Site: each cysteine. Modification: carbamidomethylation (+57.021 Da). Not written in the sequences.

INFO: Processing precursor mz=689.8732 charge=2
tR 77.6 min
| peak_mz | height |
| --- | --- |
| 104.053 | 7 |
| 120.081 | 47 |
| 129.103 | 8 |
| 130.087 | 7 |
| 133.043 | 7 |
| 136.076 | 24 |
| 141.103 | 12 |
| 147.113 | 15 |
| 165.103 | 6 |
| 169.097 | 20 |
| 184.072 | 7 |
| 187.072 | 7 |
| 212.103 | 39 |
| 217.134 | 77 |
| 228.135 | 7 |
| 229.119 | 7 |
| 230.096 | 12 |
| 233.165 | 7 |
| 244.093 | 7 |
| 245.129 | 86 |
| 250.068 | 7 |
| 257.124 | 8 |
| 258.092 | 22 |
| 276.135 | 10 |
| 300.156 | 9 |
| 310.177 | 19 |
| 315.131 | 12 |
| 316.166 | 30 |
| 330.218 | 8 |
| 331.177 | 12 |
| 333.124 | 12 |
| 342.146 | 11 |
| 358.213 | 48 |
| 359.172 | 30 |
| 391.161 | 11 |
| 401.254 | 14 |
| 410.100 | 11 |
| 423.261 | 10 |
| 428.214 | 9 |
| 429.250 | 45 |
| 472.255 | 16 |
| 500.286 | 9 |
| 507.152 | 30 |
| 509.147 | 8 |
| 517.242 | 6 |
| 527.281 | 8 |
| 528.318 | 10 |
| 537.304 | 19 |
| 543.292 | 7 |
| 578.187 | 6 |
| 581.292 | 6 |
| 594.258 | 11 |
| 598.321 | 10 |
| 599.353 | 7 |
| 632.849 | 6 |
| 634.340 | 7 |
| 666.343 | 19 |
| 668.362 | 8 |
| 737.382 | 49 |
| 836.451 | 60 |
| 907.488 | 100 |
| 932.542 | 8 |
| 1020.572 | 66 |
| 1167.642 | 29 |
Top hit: [Carbamyl]-APFLAVAENLYK
Posterior probability: 80%
Assignments: 120.081 (Imm-F), 129.103 (y1-H2O+), 130.087 (y1-NH3+), 136.076 (Imm-Y), 147.113 (y1+), 212.103 (b2+), 217.134 (int(PF-CO)), 228.135 (int(NL)), 244.093 (int(EN)), 245.129 (int(PF)), 300.156 (int(VAE)), 310.177 (y2+), 315.131 (int(AEN)), 331.177 (a3+), 358.213 (int(PFL)), 359.172 (b3+), 423.261 (y3+), 428.214 (int(AENL)), 429.250 (int(PFLA)), 472.255 (b4+), 528.318 (int(PFLAV)), 537.304 (y4+), 543.292 (b5+), 599.353 (int(PFLAVA)), 632.849 (y11++), 666.343 (y5+), 737.382 (y6+), 836.451 (y7+), 907.488 (y8+), 1020.572 (y9+), 1167.642 (y10+)

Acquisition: Sample origin: Actinia fragacea. Sample conditions: extract: SDT buffer protein extract, trypsin digest. The enzyme used for digestion was trypsin. Acquisition: HCD on Q Exactive HF.